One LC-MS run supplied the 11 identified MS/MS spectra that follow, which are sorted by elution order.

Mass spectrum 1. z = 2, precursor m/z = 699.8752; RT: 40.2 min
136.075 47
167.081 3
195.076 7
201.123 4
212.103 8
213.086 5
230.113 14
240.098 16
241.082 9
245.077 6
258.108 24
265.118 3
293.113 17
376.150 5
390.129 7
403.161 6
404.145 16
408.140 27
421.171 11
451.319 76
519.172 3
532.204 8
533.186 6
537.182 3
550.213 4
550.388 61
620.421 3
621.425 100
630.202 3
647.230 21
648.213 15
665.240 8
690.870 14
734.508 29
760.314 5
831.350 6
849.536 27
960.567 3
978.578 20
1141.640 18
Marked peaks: 136.075 [imm. Y]; 230.113 [a(2)]; 240.098 [b(2)-H2O]; 241.082 [b(2)-NH3]; 245.077 [int(ED)]; 258.108 [b(2)]; 265.118 [int(EY-CO)]; 293.113 [int(EY)]; 390.129 [int(YED-H2O)]; 403.161 [b(3)-H2O]; 404.145 [b(3)-NH3]; 408.140 [int(YED)]; 421.171 [b(3)]; 451.319 [y(1)]; 532.204 [b(4)-H2O]; 533.186 [b(4)-NH3]; 537.182 [int(EYED)]; 550.213 [b(4)]; 550.388 [y(2)]; 621.425 [y(3)]; 647.230 [b(5)-H2O]; 648.213 [b(5)-NH3]; 665.240 [b(5)]; 690.870 [precursor-H2O^2]; 734.508 [y(4)]; 760.314 [b(6)-H2O]; 831.350 [b(7)-H2O]; 849.536 [y(5)]; 960.567 [y(6)-H2O]; 978.578 [y(6)]; 1141.640 [y(7)]
Candidate peptides:
1) QEYEDIAVK[+304.2071], probability 0.99
Backbone bonds with an ion: 7 of 8 | Observed mass: 1397.736 Da

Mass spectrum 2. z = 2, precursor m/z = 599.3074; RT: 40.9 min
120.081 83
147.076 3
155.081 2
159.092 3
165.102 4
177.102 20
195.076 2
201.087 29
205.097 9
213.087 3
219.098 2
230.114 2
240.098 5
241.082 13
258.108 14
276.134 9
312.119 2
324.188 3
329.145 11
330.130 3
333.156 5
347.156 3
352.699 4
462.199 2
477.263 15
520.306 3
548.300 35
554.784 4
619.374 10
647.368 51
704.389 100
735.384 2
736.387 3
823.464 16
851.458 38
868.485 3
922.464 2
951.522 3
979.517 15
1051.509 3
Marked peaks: 120.081 [imm. F]; 177.102 [int(GF-CO)]; 201.087 [y(2)-H2O]; 205.097 [int(GF)]; 219.098 [y(2)]; 230.114 [int(QE-CO)]; 240.098 [int(QE-H2O)]; 258.108 [int(QE)]; 276.134 [int(FQ)]; 329.145 [y(3)-H2O]; 330.130 [y(3)-NH3]; 333.156 [int(GFQ)]; 347.156 [y(3)]; 462.199 [int(GFQE)]; 477.263 [b(2)]; 520.306 [a(3)]; 548.300 [b(3)]; 619.374 [a(4)]; 647.368 [b(4)]; 704.389 [b(5)]; 823.464 [a(6)]; 851.458 [b(6)]; 951.522 [a(7)]; 979.517 [b(7)]
Candidate peptides:
1) [+304.2071]-GDAVGFQEA, probability 0.99
Backbone bonds with an ion: 6 of 8 | Observed mass: 1196.600 Da

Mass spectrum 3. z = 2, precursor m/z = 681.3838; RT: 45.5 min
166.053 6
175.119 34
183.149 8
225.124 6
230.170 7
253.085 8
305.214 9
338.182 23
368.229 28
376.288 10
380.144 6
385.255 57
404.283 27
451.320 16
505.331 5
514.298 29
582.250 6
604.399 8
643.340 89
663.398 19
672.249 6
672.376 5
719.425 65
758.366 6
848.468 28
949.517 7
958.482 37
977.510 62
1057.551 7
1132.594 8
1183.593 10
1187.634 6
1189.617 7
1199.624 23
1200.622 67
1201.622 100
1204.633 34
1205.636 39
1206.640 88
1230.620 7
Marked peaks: 175.119 [y(1)]; 305.214 [whole tag]; 368.229 [y(3)-NH3]; 376.288 [a(1)]; 385.255 [y(3)]; 404.283 [b(1)]; 505.331 [b(2)]; 514.298 [y(4)]; 604.399 [b(3)]; 643.340 [y(5)]; 672.376 [precursor-H2O^2]; 719.425 [b(4)]; 758.366 [y(6)]; 848.468 [b(5)]; 949.517 [a(6)]; 958.482 [y(8)]; 977.510 [b(6)]
Candidate peptides:
1) [+304.2071]-VTVDEEPLR, probability 0.99
Backbone bonds with an ion: 7 of 8 | Observed mass: 1360.753 Da

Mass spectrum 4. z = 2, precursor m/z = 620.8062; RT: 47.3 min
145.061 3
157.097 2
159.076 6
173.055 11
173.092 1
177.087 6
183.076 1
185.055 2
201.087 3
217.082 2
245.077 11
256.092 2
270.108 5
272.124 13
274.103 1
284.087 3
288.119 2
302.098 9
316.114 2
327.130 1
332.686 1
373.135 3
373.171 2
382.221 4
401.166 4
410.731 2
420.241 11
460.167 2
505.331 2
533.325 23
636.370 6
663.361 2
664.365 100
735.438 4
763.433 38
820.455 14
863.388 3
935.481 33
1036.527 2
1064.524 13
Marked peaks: 145.061 [int(GD-CO)]; 157.097 [int(VG)]; 159.076 [y(2)-H2O]; 173.055 [int(GD)]; 173.092 [int(EA-CO)]; 177.087 [y(2)]; 183.076 [int(EA-H2O)]; 201.087 [int(EA)]; 217.082 [int(DE-CO)]; 245.077 [int(DE)]; 272.124 [int(VGD)]; 284.087 [int(GDE-H2O)]; 288.119 [y(3)-H2O]; 302.098 [int(GDE)]; 316.114 [int(DEA)]; 373.135 [int(GDEA)]; 401.166 [int(VGDE)]; 420.241 [b(1)]; 460.167 [y(5)-H2O]; 505.331 [a(2)]; 533.325 [b(2)]; 636.370 [a(3)]; 664.365 [b(3)]; 735.438 [a(4)]; 763.433 [b(4)]; 820.455 [b(5)]; 935.481 [b(6)]; 1036.527 [a(7)]; 1064.524 [b(7)]
Candidate peptides:
1) [+304.2071]-DLMVGDEAS, probability 0.99
Backbone bonds with an ion: 7 of 8 | Observed mass: 1239.598 Da

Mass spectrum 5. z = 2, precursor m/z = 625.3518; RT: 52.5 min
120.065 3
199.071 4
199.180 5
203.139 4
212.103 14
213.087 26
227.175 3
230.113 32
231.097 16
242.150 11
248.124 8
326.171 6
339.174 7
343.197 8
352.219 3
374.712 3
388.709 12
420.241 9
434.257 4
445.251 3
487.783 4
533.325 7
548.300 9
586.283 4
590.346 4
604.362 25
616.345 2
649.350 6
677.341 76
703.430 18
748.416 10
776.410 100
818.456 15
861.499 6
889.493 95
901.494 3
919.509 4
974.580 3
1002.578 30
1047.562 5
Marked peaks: 120.065 [y(1)]; 199.180 [int(LL-CO)]; 227.175 [int(LL)]; 230.113 [y(2)-H2O]; 231.097 [y(2)-NH3]; 242.150 [int(LQ)]; 248.124 [y(2)]; 343.197 [y(3)-H2O]; 420.241 [b(1)]; 548.300 [b(2)]; 616.345 [precursor-H2O^2]; 649.350 [a(3)]; 677.341 [b(3)]; 748.416 [a(4)]; 776.410 [b(4)]; 861.499 [a(5)]; 889.493 [b(5)]; 974.580 [a(6)]; 1002.578 [b(6)]
Candidate peptides:
1) [+304.2071]-DQEVLLQT, probability 0.99
Backbone bonds with an ion: 7 of 7 | Observed mass: 1248.689 Da

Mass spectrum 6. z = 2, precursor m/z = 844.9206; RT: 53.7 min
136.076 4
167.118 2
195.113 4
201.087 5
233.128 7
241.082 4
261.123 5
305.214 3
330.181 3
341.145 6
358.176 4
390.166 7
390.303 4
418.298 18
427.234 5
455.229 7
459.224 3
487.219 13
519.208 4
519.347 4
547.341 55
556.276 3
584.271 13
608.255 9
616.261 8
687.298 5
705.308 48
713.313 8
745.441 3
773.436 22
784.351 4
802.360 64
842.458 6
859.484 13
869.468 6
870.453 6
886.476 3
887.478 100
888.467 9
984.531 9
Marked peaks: 136.076 [imm. Y]; 167.118 [int(PP-CO)]; 195.113 [int(PP)]; 201.087 [y(2)-H2O]; 233.128 [int(PY-CO)]; 261.123 [int(PY)]; 305.214 [whole tag]; 341.145 [int(PEN)]; 358.176 [int(PPY)]; 390.166 [int(PYE)]; 390.303 [a(1)]; 418.298 [b(1)]; 455.229 [int(PPPY)]; 487.219 [int(PPYE)]; 519.208 [int(PYEE)]; 519.347 [a(2)]; 547.341 [b(2)]; 584.271 [int(PPPYE)]; 608.255 [y(5)]; 616.261 [int(PPYEE)]; 687.298 [y(6)-H2O]; 705.308 [y(6)]; 713.313 [int(PPPYEE)]; 745.441 [a(4)]; 773.436 [b(4)]; 784.351 [y(7)-H2O]; 802.360 [y(7)]; 859.484 [a(5)]; 869.468 [b(5)-H2O]; 870.453 [b(5)-NH3]; 887.478 [b(5)]; 984.531 [b(6)]
Candidate peptides:
1) [+304.2071]-LEPENPPPYEEA, probability 0.99
Backbone bonds with an ion: 6 of 11 | Observed mass: 1687.827 Da

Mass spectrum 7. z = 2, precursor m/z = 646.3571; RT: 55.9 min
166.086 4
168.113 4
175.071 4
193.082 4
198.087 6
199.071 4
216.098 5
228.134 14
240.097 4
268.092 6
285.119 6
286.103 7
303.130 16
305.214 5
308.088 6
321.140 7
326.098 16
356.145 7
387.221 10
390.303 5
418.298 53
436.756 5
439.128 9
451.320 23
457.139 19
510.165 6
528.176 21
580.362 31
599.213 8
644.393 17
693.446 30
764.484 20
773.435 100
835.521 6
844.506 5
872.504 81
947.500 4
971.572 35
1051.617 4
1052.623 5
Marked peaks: 175.071 [y(2)-H2O]; 193.082 [y(2)]; 198.087 [int(QS-H2O)]; 216.098 [int(QS)]; 228.134 [int(VQ)]; 303.130 [y(3)-H2O]; 305.214 [whole tag]; 321.140 [y(3)]; 356.145 [int(PEE)]; 390.303 [a(1)]; 418.298 [b(1)]; 644.393 [b(3)]; 773.435 [b(4)]; 844.506 [a(5)]; 872.504 [b(5)]; 971.572 [b(6)]
Candidate peptides:
1) [+304.2071]-LPEEVVQSS, probability 0.99
Backbone bonds with an ion: 6 of 8 | Observed mass: 1290.700 Da

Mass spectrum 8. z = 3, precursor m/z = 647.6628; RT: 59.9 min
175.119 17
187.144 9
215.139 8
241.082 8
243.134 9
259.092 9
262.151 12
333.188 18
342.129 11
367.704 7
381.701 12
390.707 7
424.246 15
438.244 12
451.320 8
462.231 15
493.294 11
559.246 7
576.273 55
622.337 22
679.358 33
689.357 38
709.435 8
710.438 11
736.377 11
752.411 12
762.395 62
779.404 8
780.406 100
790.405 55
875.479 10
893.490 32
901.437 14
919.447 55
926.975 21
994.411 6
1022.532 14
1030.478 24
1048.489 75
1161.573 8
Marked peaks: 175.119 [y(1)]; 187.144 [int(TI-CO)]; 215.139 [int(TI)]; 241.082 [int(EE-H2O)]; 243.134 [int(IE)]; 259.092 [int(EE)]; 262.151 [y(2)]; 333.188 [y(3)]; 462.231 [y(4)]; 493.294 [b(2)]; 559.246 [y(5)-NH3]; 576.273 [y(5)]; 622.337 [b(3)]; 679.358 [b(4)]; 689.357 [y(6)]; 752.411 [a(5)]; 762.395 [b(5)-H2O]; 780.406 [b(5)]; 790.405 [y(7)]; 875.479 [b(6)-H2O]; 893.490 [b(6)]; 901.437 [y(8)-H2O]; 919.447 [y(8)]; 1022.532 [b(7)]; 1030.478 [y(9)-H2O]; 1048.489 [y(9)]; 1161.573 [y(10)]
Candidate peptides:
1) [+304.2071]-STEGTIEETLNEASR, probability 0.99
Backbone bonds with an ion: 13 of 14 | Observed mass: 1939.967 Da

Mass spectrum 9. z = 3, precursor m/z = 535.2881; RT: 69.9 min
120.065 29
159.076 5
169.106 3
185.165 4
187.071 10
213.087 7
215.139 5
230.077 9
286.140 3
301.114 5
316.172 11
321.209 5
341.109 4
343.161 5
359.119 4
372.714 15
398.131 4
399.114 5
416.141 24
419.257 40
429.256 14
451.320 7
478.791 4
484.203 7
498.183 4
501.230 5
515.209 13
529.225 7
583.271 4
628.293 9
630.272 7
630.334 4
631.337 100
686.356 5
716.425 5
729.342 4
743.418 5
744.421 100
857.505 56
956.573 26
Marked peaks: 120.065 [y(1)]; 159.076 [int(GE-CO)]; 187.071 [int(GE)]; 213.087 [int(PD)]; 215.139 [y(2)-H2O]; 230.077 [int(ND)]; 286.140 [int(VGE)]; 301.114 [int(GEN)]; 341.109 [int(END-H2O)]; 343.161 [int(NDL)]; 359.119 [int(END)]; 416.141 [int(GEND)]; 419.257 [b(1)]; 630.272 [y(6)-H2O]; 631.337 [b(3)]; 716.425 [a(4)]; 729.342 [y(7)-H2O]; 744.421 [b(4)]; 857.505 [b(5)]; 956.573 [b(6)]
Candidate peptides:
1) [+304.2071]-NPDILVGENDLT, probability 0.99
Backbone bonds with an ion: 6 of 11 | Observed mass: 1602.842 Da

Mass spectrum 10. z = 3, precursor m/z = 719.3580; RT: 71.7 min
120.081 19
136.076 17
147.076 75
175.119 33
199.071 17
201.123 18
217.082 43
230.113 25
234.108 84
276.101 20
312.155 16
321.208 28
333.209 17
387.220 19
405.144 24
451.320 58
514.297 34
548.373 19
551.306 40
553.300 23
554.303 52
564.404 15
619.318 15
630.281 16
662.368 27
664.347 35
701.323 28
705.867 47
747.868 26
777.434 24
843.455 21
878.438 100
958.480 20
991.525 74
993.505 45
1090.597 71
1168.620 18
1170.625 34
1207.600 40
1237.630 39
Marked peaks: 147.076 [y(1)]; 217.082 [y(2)-NH3]; 234.108 [y(2)]; 405.144 [int(M[+15.9949]QE)]; 662.368 [b(3)]; 878.438 [b(5)]; 991.525 [b(6)]; 1090.597 [b(7)]; 1237.630 [b(8)]
Candidate peptides:
1) [+304.2071]-VEETDIVM[+15.9949]QEVETVSQ, probability 0.90
Backbone bonds with an ion: 7 of 15 | Observed mass: 2155.052 Da

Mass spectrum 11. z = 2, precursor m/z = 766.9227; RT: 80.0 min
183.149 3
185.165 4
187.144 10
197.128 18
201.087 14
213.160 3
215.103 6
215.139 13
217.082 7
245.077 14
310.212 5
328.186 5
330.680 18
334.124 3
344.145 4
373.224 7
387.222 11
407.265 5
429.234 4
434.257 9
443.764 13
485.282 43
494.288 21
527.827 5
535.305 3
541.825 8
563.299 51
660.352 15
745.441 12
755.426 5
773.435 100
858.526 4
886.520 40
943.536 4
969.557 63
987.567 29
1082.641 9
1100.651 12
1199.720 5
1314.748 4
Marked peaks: 185.165 [int(LV-CO)]; 187.144 [int(LT-CO)]; 197.128 [int(LT-H2O)]; 201.087 [y(2)-H2O]; 213.160 [int(LV)]; 215.103 [int(VD)]; 215.139 [int(LT)]; 217.082 [int(DE-CO)]; 245.077 [int(DE)]; 328.186 [int(LVD)]; 334.124 [y(3)]; 344.145 [int(VDE)]; 429.234 [int(TLVD)]; 434.257 [b(1)]; 535.305 [a(2)]; 563.299 [b(2)]; 660.352 [b(3)]; 745.441 [a(4)]; 755.426 [b(4)-H2O]; 773.435 [b(4)]; 858.526 [a(5)]; 886.520 [b(5)]; 969.557 [b(6)-H2O]; 987.567 [b(6)]; 1082.641 [b(7)-H2O]; 1100.651 [b(7)]; 1199.720 [b(8)]; 1314.748 [b(9)]
Candidate peptides:
1) [+304.2071]-EEPILTLVDEA, probability 0.99
Backbone bonds with an ion: 9 of 10 | Observed mass: 1531.831 Da

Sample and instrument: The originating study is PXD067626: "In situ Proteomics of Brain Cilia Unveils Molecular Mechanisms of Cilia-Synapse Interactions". Organism: Mus musculus. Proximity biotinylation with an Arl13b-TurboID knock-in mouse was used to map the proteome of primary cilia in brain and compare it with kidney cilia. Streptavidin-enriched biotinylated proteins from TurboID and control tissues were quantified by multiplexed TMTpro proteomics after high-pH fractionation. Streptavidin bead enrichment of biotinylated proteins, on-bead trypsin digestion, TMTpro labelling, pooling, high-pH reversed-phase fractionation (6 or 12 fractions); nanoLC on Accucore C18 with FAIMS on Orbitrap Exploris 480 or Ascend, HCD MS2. Conditions of this sample: extract: streptavidin-enriched biotinylated proteins; fraction: fraction 1. Peptides were produced with trypsin as the protease. Which fragmentation method? HCD.